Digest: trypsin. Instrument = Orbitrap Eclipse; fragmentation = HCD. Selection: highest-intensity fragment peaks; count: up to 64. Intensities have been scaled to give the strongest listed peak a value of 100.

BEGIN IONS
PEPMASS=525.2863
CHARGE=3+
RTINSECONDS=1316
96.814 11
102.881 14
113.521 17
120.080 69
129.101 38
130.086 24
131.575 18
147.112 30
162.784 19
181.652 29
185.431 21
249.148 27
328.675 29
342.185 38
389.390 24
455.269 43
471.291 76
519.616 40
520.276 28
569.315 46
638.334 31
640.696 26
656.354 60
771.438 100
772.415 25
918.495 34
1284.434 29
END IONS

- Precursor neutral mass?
  Evaluating 3 × (m/z − 1.00728) gives 1572.837 Da.

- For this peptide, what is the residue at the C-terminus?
  Residue: lysine (K).

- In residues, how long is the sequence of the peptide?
  Number of residues: 15.

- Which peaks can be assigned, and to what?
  {"147.112": "y1", "471.291": "y5", "771.438": "y8", "918.495": "y9", "342.185": "b3", "455.269": "b4", "569.315": "b5", "656.354": "b6", "328.675": "b6^2", "129.101": "y1-H2O", "130.086": "y1-NH3", "638.334": "b6-H2O", "519.616": "p-NH3^3", "120.080": "imm F"}

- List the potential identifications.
  RGQINSFGDKPGGLK
Probability correct: 99%